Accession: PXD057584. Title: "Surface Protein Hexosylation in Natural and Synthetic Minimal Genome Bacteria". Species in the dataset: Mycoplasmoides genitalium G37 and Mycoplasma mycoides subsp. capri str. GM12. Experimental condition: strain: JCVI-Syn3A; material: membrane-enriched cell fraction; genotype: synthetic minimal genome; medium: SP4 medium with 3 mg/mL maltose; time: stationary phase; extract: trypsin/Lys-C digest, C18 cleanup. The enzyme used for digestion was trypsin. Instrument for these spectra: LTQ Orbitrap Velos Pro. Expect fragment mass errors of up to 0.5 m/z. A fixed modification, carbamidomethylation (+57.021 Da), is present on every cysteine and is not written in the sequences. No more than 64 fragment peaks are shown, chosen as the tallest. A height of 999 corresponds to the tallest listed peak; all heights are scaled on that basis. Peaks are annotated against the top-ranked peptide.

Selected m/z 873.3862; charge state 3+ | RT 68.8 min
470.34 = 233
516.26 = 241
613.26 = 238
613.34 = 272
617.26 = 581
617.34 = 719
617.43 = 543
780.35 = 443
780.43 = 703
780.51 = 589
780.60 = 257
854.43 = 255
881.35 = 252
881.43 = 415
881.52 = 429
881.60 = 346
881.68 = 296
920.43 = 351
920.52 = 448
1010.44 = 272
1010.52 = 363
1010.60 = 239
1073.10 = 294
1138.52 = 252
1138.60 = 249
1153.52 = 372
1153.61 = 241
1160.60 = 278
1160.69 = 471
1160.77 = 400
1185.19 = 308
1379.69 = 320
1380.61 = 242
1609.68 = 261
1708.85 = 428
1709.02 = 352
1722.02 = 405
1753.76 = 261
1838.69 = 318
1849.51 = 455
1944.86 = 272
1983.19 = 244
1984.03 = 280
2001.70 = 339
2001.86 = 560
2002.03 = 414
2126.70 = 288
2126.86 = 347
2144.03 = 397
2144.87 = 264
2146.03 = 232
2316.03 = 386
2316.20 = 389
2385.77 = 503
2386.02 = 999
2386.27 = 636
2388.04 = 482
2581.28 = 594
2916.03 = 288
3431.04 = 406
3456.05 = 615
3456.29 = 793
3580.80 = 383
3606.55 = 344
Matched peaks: y5 (516.26), y6 (617.34), y7 (780.43), y8 (881.52), y9 (1010.52), y11 (1138.52), y19++ (1073.10), b11 (1379.69), b16 (1838.69), b17 (2001.86), b20 (2316.20), b21-H2O++ (1185.19), b11 M+1 (1380.61)
What it could be:
* VDVCSNCHPFYTGAQ[+0.9840]TYTNVAGR - very likely
Chemical formula: C111H164N32O38S2
Calculated mass: 2617.1326 Da
Precursor error: +1.6 ppm
Intensity explained: 21%
Observed mass: 2617.137 Da